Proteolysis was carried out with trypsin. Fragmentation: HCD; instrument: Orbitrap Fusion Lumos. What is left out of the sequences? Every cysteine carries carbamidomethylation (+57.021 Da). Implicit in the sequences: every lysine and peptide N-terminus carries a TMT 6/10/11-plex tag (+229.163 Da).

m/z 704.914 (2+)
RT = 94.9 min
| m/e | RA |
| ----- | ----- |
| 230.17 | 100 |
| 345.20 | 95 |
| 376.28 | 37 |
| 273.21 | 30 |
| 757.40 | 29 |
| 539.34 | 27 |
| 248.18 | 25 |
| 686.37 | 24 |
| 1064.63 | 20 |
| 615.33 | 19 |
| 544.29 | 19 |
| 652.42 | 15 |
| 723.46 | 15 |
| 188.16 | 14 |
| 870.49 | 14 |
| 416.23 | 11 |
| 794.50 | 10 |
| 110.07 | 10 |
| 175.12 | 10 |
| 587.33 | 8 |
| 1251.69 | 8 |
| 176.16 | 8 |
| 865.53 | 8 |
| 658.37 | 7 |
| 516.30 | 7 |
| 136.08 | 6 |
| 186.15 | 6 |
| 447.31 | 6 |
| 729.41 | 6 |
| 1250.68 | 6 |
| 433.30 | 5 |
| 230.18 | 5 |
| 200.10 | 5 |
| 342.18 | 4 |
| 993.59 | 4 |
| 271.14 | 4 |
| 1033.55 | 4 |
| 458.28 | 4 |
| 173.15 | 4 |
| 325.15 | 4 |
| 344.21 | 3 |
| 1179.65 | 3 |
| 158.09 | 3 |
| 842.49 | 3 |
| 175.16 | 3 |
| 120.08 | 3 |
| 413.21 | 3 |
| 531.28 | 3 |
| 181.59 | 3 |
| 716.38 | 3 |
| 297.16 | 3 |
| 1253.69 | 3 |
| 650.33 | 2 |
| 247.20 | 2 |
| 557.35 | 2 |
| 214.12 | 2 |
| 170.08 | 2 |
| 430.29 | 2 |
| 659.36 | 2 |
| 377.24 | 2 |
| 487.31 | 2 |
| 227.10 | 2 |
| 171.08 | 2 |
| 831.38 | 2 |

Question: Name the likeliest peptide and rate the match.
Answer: N[Deamidated]AQAAALYK
P(correct): 99%

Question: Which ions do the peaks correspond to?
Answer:
136.08,immonium Y
200.10,AQ internal
214.12,AAA internal
230.17,tag ion
271.14,AQA internal
342.18,AQAA internal
345.20,b1
376.28,y1
416.23,b2
516.30,a3
539.34,y2
544.29,b3
587.33,a4
615.33,b4
652.42,y3
658.37,a5
686.37,b5
723.46,y4
729.41,a6
757.40,b6
794.50,y5
842.49,a7
865.53,y6
870.49,b7
993.59,y7
1033.55,b8
1064.63,y8

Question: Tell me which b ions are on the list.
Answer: b1, b2, b3, b4, b5, b6, b7 and b8.

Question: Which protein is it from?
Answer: Macrophage-capping protein (CAPG, A0A8D1VIE7), residues 453 to 461 (not unique: other genes encoding it, 19).

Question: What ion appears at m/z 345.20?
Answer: For m/z 345.20, the assignment is b1: the first residue (N), charge 1+.